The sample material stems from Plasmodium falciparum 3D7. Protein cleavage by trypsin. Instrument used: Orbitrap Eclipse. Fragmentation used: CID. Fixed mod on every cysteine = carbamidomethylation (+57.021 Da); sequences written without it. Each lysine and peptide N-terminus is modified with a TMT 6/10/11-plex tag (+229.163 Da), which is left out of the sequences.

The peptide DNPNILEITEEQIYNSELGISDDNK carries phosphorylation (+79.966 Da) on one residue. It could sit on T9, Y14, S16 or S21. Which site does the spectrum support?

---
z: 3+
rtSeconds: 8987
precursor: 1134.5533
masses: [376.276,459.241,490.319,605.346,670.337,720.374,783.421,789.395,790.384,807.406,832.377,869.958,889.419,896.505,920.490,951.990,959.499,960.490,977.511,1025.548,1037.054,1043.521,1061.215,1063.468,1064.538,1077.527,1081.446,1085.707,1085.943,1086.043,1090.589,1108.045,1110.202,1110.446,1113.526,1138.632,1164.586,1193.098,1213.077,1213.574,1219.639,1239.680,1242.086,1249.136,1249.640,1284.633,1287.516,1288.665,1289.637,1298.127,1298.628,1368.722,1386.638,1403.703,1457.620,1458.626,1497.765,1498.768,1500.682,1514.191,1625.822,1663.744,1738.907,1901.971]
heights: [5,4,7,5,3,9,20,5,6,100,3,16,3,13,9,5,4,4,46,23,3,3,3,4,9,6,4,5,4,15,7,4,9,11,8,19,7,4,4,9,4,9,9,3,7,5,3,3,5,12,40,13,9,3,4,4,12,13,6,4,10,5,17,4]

The site is S16, and the peptide is written DNPNILEITEEQIYNS[Phospho]ELGISDDNK. S16, not Y14, is consistent with y10 at 1386.638, y11 at 1500.682 and b14 at 1901.971. The observation of y5 at 807.406, y6 at 920.490 and y7 at 977.511 is consistent with S16 and inconsistent with S21. The ions b10 at 1368.722, b11 at 1497.765 and b13 at 1738.907 fit S16 and not T9.

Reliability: secure
Fragment matches: y1 at 376.28; y2 at 490.32; y3 at 605.35; y4 at 720.37; y5 at 807.41; y6 at 920.49; y7 at 977.51; y8 at 1090.59; y9 at 1219.64; y10 at 1386.64; y11 at 1500.68; y12 at 1663.74; y12^2+ at 832.38; b2 at 459.24; b4 at 670.34; b5 at 783.42; b6 at 896.51; b7 at 1025.55; b8 at 1138.63; b9 at 1239.68; b10 at 1368.72; b11 at 1497.77; b12 at 1625.82; b13 at 1738.91; b14 at 1901.97; y5-H2O at 789.40; y5-NH3 at 790.38; y7-H2O at 959.50; y7-NH3 at 960.49; y10-H3PO4 at 1288.67; b11 13C at 1498.77